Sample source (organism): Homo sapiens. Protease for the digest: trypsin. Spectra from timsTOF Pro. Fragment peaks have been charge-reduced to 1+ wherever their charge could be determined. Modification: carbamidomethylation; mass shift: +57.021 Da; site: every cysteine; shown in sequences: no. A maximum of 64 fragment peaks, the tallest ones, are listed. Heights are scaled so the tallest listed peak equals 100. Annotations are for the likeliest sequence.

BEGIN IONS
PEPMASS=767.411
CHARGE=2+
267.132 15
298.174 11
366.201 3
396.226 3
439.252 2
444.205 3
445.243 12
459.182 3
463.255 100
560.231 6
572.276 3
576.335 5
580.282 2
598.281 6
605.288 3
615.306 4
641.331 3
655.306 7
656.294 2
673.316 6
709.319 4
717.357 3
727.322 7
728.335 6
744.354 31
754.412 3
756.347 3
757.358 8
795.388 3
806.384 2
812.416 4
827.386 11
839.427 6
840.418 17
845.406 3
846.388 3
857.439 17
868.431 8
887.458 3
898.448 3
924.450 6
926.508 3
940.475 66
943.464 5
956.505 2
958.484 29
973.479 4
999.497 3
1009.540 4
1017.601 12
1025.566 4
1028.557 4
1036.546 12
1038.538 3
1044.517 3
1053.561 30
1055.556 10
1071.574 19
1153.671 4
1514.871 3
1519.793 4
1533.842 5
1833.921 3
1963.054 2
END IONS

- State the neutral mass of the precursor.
  Taking the proton mass 1.00728 off the m/z and then multiplying by 2 gives 1532.807 Da.

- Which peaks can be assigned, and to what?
  y2 +TF 267.132; y3 +V 366.201; y4 +P 463.255; y5 +I 576.335; b6 615.306; b7 +E 744.354; b8 +I 857.439; b9 +T 958.484; b10 +I 1071.574; y4-H2O 445.243; b4-H2O 396.226; b6-NH3 598.281; b7-NH3 727.322; b8-H2O 839.427; b8-NH3 840.418; b9-H2O 940.475; b10-H2O 1053.561; PVT internal 298.174; QSNE internal 459.182

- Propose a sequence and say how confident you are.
  LATQSNEITIPVTF (0.99)

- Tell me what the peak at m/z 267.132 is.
  m/z 267.132: y2, the last 2 residues (TF), charge 1+.

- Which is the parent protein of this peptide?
  Heat shock protein beta-1 (HSPB1, P04792), residues 172 to 185.